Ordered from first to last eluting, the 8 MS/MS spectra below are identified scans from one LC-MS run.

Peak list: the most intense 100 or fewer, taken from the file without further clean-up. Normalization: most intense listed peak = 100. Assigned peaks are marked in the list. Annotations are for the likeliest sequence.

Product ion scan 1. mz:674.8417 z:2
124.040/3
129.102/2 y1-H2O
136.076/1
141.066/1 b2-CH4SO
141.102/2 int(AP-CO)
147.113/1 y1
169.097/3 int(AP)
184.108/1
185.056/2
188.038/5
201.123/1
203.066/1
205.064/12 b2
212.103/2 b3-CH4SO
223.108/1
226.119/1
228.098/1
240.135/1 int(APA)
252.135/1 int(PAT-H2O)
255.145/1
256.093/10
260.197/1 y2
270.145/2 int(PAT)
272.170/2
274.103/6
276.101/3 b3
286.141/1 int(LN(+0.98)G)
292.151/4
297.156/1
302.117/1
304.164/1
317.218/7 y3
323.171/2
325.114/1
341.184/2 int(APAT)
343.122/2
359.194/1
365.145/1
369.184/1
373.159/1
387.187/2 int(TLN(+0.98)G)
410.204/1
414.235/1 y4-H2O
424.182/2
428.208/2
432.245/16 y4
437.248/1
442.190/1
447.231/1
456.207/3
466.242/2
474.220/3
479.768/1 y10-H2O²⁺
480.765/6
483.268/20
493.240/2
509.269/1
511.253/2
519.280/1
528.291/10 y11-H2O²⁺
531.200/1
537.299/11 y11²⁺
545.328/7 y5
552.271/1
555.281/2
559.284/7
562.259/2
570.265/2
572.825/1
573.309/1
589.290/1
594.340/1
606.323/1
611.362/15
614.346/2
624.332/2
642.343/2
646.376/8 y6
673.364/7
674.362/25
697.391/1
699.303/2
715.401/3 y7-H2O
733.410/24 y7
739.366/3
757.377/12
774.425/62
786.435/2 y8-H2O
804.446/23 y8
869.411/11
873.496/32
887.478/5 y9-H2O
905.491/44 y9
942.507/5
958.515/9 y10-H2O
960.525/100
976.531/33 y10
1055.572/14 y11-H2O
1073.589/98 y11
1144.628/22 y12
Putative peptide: GM(+15.99)APATASTLN(+0.98)GLK (99%)
Bond coverage: 12 of 13; Protein match: Mitochondrial ATP synthase subunit ASA6 (PPAR00522_LOCUS7081, E6PBK8); Residues whose order the peaks leave open: G1-M2

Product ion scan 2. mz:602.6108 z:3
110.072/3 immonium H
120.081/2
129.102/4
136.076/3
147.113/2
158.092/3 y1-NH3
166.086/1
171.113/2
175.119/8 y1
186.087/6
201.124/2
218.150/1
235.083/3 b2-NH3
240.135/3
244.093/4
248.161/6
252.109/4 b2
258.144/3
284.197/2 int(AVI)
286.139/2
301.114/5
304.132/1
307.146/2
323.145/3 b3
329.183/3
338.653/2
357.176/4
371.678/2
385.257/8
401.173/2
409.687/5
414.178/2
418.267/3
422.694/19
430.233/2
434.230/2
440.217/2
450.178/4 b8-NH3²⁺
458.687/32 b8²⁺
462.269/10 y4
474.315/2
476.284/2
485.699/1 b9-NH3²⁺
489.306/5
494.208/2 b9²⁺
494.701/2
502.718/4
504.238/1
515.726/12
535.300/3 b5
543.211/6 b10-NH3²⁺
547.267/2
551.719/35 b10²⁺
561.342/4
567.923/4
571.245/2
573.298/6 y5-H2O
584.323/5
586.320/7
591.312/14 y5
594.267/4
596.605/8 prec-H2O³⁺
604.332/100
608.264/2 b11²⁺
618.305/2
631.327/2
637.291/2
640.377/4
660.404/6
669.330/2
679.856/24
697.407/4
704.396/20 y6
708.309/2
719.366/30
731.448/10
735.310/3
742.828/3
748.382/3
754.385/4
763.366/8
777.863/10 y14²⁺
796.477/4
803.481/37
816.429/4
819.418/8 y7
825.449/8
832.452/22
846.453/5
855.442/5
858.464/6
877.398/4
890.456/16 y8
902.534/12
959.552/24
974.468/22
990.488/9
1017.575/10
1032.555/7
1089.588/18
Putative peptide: NHAVIMPDADIESTVR, carrying a calcium ion in place of two protons (+37.947 Da) at an undetermined site (90%)
Protein match: methylmalonate-semialdehyde dehydrogenase (CoA acylating) (PPAR00522_LOCUS416, A0A7S0UIT6)

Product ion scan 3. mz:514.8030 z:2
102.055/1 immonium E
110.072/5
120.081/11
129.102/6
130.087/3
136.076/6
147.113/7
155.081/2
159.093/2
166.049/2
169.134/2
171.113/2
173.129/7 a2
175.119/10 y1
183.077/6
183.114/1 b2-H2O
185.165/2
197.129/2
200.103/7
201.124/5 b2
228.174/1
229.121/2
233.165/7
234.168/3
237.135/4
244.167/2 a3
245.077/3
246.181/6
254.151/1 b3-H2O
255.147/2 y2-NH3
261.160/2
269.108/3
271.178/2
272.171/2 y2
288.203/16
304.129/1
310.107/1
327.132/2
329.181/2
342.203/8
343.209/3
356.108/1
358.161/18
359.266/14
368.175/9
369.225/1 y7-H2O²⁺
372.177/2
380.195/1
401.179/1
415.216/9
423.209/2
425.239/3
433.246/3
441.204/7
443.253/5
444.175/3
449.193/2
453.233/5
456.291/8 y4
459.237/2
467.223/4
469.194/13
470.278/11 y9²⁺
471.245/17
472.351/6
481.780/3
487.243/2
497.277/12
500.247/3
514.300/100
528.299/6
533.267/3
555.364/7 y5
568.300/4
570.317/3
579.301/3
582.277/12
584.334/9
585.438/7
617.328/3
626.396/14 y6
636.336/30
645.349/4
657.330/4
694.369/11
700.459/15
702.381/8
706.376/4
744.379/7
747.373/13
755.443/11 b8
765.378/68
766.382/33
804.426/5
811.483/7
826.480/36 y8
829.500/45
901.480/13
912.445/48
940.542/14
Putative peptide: SLAEAVLAPR isolated at M+2 (99%)
Bond coverage: 7 of 9; Protein match: protein-L-isoaspartate(D-aspartate) O-methyltransferase (PPAR00522_LOCUS15315, A0A7S0YKS6); Residues whose order the peaks leave open: A3-E4, L7-A8

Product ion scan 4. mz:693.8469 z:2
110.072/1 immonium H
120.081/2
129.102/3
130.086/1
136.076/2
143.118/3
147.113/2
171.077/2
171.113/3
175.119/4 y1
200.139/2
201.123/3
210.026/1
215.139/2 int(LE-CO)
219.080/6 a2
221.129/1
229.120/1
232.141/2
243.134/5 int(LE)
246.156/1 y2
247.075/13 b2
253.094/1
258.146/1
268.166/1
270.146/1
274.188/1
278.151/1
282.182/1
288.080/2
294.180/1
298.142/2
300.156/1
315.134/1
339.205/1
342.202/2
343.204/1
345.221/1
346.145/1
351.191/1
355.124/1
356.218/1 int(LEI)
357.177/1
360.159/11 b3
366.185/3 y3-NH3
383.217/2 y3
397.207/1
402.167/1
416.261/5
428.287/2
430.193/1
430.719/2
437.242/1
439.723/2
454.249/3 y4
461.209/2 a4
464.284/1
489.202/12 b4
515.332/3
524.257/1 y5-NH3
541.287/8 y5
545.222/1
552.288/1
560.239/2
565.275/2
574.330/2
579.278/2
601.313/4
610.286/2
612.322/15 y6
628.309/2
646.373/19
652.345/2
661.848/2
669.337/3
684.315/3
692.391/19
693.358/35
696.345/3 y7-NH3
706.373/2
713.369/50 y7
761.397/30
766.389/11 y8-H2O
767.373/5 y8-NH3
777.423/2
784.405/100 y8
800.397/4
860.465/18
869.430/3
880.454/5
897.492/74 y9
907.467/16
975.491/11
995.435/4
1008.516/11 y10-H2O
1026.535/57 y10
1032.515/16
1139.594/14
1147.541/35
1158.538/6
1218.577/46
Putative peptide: DMLEIATASAHAR isolated at M+1 (99%)
Bond coverage: 11 of 12; Protein match: Uncharacterized protein (PPAR00522_LOCUS10826, A0A7S0UX72); Residues whose order the peaks leave open: D1-M2

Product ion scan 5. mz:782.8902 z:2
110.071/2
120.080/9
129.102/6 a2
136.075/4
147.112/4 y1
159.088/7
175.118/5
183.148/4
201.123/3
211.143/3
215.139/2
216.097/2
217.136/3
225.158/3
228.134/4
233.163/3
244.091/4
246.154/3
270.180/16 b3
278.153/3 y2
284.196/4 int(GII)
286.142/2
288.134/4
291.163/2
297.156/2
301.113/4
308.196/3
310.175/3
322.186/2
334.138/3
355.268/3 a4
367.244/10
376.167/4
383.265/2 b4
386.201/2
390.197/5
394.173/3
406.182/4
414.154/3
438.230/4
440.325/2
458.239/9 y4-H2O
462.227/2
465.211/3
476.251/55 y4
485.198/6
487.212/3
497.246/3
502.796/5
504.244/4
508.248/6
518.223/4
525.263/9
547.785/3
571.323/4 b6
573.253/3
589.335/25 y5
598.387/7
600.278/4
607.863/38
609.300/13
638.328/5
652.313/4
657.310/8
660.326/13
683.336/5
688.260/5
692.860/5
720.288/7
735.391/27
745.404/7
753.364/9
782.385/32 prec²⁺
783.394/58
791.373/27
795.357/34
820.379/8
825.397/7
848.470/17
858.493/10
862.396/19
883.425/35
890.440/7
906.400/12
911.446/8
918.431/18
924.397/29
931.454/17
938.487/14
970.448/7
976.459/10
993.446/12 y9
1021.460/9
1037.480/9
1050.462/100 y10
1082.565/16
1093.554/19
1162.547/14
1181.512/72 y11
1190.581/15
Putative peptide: VGIIMGSDSDLPTMK isolated at M+1 (99%)
Bond coverage: 8 of 14; Protein match: phosphoribosylaminoimidazole carboxylase (PPAR00522_LOCUS19010, A0A7S0VHZ4); Residues whose order the peaks leave open: V1-I3, S7-D10, P12-T13

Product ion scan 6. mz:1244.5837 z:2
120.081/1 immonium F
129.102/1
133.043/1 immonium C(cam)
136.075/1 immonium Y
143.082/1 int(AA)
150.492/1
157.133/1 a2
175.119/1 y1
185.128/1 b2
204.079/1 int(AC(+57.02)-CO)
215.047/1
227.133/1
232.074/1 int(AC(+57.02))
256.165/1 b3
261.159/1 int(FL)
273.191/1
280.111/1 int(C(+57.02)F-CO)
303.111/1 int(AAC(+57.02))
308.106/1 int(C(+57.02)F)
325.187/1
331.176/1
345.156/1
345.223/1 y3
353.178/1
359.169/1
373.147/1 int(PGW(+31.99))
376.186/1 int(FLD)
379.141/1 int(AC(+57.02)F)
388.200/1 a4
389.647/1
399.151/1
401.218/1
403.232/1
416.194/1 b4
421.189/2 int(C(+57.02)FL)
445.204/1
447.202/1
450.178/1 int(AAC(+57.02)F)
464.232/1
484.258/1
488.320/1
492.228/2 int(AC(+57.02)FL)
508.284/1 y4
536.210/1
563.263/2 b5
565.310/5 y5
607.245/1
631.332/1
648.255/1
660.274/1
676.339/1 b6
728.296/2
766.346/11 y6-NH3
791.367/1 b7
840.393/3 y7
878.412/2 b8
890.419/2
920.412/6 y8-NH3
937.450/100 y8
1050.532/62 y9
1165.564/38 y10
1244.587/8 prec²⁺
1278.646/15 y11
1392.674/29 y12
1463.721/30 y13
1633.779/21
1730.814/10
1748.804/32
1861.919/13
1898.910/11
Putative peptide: LAAC(+57.02)FLDSM(+15.99)ANLDLPGW(+31.99)GYGIR (90%)
Bond coverage: 18 of 21; Protein match: Alpha-1,4 glucan phosphorylase (PPAR00522_LOCUS10682, A0A7S0V133); Residues whose order the peaks leave open: L1-A2, G16-W17, G20-I21

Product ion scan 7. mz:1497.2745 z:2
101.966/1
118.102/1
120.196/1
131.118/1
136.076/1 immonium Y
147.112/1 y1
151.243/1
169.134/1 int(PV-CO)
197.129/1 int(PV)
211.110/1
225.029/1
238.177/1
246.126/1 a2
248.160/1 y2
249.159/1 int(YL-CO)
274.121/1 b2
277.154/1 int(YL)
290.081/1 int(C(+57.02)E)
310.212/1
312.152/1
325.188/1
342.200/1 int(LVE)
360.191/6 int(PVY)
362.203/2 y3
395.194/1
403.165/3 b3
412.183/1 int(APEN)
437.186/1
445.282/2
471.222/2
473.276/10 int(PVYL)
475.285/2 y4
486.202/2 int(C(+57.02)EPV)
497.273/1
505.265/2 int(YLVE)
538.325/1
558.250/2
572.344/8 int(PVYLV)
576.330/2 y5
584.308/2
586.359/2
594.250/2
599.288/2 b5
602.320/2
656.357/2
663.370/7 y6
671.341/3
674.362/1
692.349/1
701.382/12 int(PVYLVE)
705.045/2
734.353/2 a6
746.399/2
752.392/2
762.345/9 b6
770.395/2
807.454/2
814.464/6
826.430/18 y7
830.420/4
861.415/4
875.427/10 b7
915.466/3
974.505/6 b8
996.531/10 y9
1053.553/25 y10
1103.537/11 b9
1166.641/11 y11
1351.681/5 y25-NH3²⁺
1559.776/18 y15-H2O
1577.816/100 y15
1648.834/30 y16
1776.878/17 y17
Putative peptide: LC(+57.02)EPVYLVEIQAPENALGGIYSTLNTK isolated at M+1 (99%)
Bond coverage: 20 of 26; Protein match: Elongation factor Tu, chloroplastic (PPAR00522_LOCUS3207, A0A6U0UDS7); Residues whose order the peaks leave open: L1-C2, P4-V5, P13-A16, G19-I20

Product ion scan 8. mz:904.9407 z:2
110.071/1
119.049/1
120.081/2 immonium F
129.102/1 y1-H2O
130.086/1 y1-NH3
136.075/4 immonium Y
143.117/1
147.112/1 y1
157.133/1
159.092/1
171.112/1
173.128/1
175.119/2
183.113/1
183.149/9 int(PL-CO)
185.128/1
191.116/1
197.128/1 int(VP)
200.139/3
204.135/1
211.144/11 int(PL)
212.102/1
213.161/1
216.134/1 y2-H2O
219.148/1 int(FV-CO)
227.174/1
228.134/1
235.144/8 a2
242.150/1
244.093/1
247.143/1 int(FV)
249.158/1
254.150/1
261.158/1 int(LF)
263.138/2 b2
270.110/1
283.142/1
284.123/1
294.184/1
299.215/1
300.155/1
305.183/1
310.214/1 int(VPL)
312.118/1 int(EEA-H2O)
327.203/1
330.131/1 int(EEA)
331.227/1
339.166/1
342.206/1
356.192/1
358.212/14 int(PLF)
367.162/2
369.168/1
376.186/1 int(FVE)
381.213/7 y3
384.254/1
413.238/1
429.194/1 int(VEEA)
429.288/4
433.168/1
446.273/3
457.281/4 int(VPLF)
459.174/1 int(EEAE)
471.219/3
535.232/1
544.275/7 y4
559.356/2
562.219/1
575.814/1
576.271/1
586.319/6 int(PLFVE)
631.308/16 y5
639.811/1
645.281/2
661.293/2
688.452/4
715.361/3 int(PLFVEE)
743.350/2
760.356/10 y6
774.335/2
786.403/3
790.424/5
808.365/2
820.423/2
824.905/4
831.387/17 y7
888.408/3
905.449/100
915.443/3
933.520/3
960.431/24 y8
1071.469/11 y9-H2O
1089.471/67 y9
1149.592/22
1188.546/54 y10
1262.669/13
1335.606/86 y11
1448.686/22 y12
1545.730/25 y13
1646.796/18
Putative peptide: YVPLFVEEAESYFSK isolated at M+1 (99%)
Bond coverage: 12 of 14; Protein match: Sterol 14-demethylase (PPAR00522_LOCUS5680, A0A7S0UU60); Residues whose order the peaks leave open: Y1-V2, F13-S14

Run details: The sample comes from Polytomella sp. SAG 198.80. Recorded for this sample: strain: SAG 198.80; material: cells; medium: HBP medium with butyrate (1 gC/L); time: exponential growth phase. The digest was prepared with trypsin. Note that the instrument was Q Exactive HF.